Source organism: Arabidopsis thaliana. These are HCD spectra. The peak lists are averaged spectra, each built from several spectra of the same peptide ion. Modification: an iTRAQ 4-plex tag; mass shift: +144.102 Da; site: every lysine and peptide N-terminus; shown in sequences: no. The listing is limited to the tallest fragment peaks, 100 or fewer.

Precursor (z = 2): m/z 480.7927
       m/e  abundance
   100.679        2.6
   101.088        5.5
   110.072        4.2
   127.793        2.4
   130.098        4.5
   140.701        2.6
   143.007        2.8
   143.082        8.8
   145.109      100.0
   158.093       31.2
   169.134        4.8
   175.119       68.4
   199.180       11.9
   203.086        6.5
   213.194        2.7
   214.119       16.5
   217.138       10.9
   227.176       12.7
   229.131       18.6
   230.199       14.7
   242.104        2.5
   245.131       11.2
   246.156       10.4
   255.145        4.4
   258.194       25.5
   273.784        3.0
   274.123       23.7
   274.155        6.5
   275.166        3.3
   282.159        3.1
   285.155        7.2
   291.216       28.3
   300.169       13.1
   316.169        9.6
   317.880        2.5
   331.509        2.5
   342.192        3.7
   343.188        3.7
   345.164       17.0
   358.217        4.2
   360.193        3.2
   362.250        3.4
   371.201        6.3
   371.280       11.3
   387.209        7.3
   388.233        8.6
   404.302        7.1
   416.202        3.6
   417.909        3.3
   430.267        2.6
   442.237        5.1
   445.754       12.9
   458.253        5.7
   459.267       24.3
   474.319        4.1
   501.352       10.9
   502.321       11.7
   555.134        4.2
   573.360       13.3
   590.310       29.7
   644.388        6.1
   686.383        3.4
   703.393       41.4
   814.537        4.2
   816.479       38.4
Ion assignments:
143.08 int. AA
145.11 tag ion
158.09 y1-NH3
175.12 y1
203.09 int. MA
214.12 int. AAA
217.14 int. IM-CO
229.13 y2-NH3
230.20 a1
245.13 int. IM
246.16 y2
258.19 b1
274.12 int. MAA
285.16 int. AAAA
300.17 y3-NH3
316.17 int. IMA
345.16 int. MAAA
371.20 y4-NH3
371.28 b2
387.21 int. IMAA
388.23 y4
442.24 y5-NH3
459.27 y5
474.32 a3
502.32 b3
573.36 b4
590.31 y6
644.39 b5
703.39 y7
Plausible peptides:
  IIMAAAAR, very high
Elemental formula: C39[13C]3H77N12[15N]O10S
Calculated mass: 959.5708 Da
Cleavages seen: 7 of 7
Residues the ladder does not order: none